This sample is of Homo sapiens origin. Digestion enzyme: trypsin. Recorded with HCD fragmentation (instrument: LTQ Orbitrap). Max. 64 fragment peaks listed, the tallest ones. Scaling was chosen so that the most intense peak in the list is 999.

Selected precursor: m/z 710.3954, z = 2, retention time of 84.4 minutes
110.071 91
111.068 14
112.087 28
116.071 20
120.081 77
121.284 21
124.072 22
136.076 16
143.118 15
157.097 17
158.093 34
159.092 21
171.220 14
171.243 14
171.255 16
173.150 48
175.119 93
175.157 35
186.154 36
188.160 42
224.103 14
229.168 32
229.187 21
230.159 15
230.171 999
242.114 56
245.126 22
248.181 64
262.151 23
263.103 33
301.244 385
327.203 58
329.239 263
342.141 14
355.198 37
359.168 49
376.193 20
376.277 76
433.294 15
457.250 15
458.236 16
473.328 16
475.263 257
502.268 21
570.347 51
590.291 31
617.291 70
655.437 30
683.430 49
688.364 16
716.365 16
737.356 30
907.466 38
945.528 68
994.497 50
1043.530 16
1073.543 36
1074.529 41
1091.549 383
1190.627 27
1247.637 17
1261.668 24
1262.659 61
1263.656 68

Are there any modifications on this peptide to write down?
Yes, it bears a TMT 6/10/11-plex tag on the N-terminus.

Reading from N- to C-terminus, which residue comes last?
Arginine, R.

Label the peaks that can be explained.
y1 (175.119); y2 (262.151); y3 (376.193); y4 (475.263); y5 (590.291); y6 (737.356); y8 (907.466); y9 (994.497); y10 (1091.549); b1 (329.239); b4 (570.347); b5 (683.430); b7 (945.528); y1-NH3 (158.093); y2-NH3 (245.126); y3-NH3 (359.168); y4-H2O (457.250); y4-NH3 (458.236); y10-H2O (1073.543); y10-NH3 (1074.529); a1 (301.244); a5 (655.437); int. PSG-H2O (224.103); int. PSG (242.114); int. FD (263.103); int. PSGI (355.198); int. PSGIF (502.268); int. PSGIFD (617.291); imm R-NH3 (112.087); imm F (120.081); intact tag (230.171)

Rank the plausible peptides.
[+229.1629]-VPSGIFDVNSR
Probability: 99%
Lower-ranked matches: none in contention

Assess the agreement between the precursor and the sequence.
Against the calculated m/z of 710.3933, the error is +2.9 ppm.

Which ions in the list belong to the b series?
b1, b4, b5 and b7.

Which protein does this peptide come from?
DENN domain-containing protein 4C (DENND4C, Q5VZ89), residues 987 to 997.

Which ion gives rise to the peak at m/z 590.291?
What appears at m/z 590.291 is y5, namely the last 5 residues (DVNSR), charge 1+.